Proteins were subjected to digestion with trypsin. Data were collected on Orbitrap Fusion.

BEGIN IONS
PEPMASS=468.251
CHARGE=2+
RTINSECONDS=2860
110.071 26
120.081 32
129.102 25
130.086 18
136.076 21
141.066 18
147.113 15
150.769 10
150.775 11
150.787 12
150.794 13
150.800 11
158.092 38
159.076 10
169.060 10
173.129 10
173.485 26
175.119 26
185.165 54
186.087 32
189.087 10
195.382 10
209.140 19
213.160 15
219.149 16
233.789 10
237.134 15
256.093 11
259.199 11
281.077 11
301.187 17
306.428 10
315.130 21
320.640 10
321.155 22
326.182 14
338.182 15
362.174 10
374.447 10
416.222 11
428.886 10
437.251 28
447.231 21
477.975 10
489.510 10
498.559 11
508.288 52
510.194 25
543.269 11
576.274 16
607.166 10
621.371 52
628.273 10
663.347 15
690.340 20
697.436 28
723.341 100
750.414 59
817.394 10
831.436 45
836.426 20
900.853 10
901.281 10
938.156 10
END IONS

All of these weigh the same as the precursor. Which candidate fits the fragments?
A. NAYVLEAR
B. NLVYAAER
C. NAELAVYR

Answer: C
b and y ion matches: 4 for A, 1 for B and 8 for C.

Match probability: 99%
Marked peaks:
750.414	y6
508.288	y4
621.371	y5
158.092	a2
186.087	b2
437.251	y3
175.119	y1
321.155	y2-NH3
315.130	b3
136.076	Imm-Y
338.182	y2
169.060	b2-NH3